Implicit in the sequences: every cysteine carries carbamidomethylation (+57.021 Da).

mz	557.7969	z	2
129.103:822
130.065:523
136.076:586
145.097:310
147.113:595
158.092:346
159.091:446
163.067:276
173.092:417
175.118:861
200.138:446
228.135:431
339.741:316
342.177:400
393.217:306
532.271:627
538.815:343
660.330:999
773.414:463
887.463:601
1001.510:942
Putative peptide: INNIQELDR
Probability correct: 99%
Elemental formula: C46H79N15O17 | Calculated mass: 1113.5778 Da | Share of listed intensity explained: 55% | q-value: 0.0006 | Measured neutral mass: 1113.579 Da
Fragment ions: y1-NH3 at 158.09 | y1 at 175.12 | a2 at 200.14 | b2 at 228.14 | b3 at 342.18 | y4 at 532.27 | y5 at 660.33 | y6 at 773.41 | y7 at 887.46 | y8 at 1001.51

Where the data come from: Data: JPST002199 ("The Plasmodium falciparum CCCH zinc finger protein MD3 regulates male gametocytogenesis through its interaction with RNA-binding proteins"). The study asks how the CCCH zinc finger protein MD3 controls male gametocyte development in Plasmodium falciparum. Proximity labelling (BioID) of MD3 in gametocytes, followed by mass spectrometry of the biotinylated proteins, was used to map its interaction network. Experimental condition: organism: Plasmodium falciparum. Cleaved with trypsin. MS2 fragmentation method: HCD.